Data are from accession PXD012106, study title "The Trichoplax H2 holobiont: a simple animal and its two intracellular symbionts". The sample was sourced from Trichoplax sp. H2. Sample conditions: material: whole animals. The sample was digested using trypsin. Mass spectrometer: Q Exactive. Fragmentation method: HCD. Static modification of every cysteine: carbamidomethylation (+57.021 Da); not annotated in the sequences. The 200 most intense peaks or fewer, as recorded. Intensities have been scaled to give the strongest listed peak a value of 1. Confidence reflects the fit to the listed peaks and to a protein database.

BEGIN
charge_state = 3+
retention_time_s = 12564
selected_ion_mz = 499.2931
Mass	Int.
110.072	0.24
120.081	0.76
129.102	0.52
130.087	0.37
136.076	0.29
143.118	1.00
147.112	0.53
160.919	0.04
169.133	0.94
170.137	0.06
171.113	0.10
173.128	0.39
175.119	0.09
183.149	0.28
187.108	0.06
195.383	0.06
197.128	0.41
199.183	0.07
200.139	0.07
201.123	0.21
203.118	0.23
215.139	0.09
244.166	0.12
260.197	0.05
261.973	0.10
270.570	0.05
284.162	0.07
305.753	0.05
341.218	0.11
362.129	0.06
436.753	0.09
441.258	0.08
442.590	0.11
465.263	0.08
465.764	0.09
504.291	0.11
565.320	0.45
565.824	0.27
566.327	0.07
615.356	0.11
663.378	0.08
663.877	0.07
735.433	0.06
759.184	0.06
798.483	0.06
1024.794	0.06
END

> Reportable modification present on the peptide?
No, none.

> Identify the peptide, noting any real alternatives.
{"GLPVSIGHYQIALK": "firm, 99%"}

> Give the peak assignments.
143.12 -> a2, 147.11 -> y1, 129.10 -> y1-H2O, 565.32 -> y10++, 130.09 -> y1-NH3, 136.08 -> imm(Y), 565.82 -> y10++ isotope, 110.07 -> imm(H), 442.59 -> y12+++, 171.11 -> b2, 436.75 -> y7++, 663.38 -> y12++, 465.26 -> y8++, 663.88 -> y12++ isotope, 284.16 -> internal-PVS, 566.33 -> y10++ 2nd isotope, 735.43 -> y6, 260.20 -> y2